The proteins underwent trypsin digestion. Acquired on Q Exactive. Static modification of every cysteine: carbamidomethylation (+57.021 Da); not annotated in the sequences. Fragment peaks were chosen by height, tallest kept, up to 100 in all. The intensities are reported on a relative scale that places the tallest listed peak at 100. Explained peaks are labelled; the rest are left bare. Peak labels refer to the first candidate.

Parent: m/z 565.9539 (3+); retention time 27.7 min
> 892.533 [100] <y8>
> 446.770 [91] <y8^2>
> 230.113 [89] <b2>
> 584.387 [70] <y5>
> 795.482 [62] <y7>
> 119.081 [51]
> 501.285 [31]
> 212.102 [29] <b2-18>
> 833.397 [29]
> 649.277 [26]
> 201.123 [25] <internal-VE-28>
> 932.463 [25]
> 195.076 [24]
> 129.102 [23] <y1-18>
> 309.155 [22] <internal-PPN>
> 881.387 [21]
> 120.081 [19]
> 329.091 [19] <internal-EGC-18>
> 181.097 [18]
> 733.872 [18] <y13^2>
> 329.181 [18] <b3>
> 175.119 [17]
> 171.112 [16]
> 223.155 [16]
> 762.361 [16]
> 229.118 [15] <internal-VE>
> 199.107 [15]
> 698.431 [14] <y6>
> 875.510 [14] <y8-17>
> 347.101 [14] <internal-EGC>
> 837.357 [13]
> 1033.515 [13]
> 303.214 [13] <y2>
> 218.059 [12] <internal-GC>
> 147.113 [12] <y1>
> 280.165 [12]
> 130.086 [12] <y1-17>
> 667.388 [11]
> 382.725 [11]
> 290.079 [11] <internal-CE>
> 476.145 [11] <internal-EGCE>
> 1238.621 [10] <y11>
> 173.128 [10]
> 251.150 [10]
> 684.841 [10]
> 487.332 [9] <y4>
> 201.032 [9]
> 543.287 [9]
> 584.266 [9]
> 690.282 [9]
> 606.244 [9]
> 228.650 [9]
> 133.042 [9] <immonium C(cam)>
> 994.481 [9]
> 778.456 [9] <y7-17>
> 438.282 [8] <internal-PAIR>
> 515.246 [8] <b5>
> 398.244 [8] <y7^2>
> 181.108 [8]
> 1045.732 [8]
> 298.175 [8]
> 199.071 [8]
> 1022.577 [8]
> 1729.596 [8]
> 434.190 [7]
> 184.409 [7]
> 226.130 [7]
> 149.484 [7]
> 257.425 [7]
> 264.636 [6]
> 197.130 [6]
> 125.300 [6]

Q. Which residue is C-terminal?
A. Lysine (K).

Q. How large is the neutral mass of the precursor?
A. 1694.840 Da, where the mass equals 3 times (m/z − 1.00728).

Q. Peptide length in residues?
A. 15 residues.

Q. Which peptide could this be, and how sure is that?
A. TQVEGCEPPNPAIRK
Chance of being right: 99%

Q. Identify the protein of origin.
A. Glycogen [starch] synthase (GYS2, A0A671V625), residues 77 to 91.